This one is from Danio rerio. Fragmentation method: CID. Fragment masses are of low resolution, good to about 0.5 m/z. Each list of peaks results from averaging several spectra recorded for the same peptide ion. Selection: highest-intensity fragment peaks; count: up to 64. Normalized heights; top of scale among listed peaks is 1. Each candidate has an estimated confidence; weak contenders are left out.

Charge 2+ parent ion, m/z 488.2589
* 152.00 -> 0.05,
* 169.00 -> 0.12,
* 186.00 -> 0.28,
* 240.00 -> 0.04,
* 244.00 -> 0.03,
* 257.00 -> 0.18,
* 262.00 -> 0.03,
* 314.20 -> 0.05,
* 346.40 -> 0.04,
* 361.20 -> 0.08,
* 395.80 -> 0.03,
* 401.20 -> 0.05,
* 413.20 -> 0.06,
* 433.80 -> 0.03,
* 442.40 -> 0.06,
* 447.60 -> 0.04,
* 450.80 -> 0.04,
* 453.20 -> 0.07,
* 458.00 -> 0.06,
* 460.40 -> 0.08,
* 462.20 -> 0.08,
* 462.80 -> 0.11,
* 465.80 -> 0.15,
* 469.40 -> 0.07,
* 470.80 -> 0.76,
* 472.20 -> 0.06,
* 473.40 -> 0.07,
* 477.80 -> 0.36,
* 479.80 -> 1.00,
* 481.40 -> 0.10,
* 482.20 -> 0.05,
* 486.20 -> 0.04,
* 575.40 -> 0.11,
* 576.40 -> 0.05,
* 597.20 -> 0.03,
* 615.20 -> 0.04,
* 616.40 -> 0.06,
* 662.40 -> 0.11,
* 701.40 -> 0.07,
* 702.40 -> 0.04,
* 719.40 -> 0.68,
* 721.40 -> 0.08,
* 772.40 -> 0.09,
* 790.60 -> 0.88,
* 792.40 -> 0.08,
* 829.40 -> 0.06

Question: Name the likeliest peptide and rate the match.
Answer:
* GQAGSDVTIK (high, 99%)

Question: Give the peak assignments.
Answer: b2-NH3 at 169.00 | b2 at 186.00 | b3-NH3 at 240.00 | b3 at 257.00 | b4 at 314.20 | y3 at 361.20 | y8++ at 395.80 | b5 at 401.20 | y4-H2O at 442.40 | y4 at 460.40 | y5 at 575.40 | y5 13C at 576.40 | b7-H2O at 597.20 | b7 at 615.20 | y6 at 662.40 | y7-H2O at 701.40 | y7 at 719.40 | y8-H2O at 772.40 | y8 at 790.60 | b9 at 829.40